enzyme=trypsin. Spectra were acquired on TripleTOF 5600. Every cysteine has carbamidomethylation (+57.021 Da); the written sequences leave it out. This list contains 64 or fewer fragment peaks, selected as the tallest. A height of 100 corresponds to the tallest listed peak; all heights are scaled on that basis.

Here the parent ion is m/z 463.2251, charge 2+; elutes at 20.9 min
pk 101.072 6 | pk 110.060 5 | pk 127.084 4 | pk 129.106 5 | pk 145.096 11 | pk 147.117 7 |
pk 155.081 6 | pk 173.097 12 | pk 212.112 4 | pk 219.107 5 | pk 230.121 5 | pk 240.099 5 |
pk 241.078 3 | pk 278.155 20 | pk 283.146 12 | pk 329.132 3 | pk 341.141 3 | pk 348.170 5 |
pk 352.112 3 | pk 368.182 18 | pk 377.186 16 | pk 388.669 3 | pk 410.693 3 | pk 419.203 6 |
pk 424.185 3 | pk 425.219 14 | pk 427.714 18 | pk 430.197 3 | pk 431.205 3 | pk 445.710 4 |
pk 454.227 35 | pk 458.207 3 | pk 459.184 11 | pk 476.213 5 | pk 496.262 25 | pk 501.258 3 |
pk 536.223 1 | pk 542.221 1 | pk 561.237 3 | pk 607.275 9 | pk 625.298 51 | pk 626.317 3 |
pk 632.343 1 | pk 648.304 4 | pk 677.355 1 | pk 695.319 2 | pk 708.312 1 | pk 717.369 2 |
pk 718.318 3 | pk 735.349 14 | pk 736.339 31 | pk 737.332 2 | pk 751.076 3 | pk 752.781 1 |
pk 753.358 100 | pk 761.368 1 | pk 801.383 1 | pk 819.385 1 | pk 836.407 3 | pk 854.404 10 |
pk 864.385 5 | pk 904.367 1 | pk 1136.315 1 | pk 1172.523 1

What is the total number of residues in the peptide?
8 residues long.

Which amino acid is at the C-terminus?
Lysine (K)

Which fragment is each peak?
278.155 -> y2+; 425.219 -> y3+; 496.262 -> y4+; 625.298 -> y5+; 753.358 -> y6+; 377.186 -> y6++; 854.404 -> y7+; 427.714 -> y7++; 430.197 -> b4+; 648.304 -> b6+; 735.349 -> y6-H2O+; 736.339 -> y6-NH3+; 368.182 -> y6-H2O++; 836.407 -> y7-H2O+; 419.203 -> y7-NH3++; 155.081 -> b2-H2O+; 283.146 -> b3-H2O+; 145.096 -> a2+; 454.227 -> prec-H2O++; 476.213 -> internal QEAF; 101.072 -> Imm-Q

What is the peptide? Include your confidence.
{"ATQEAFMK": "confident"}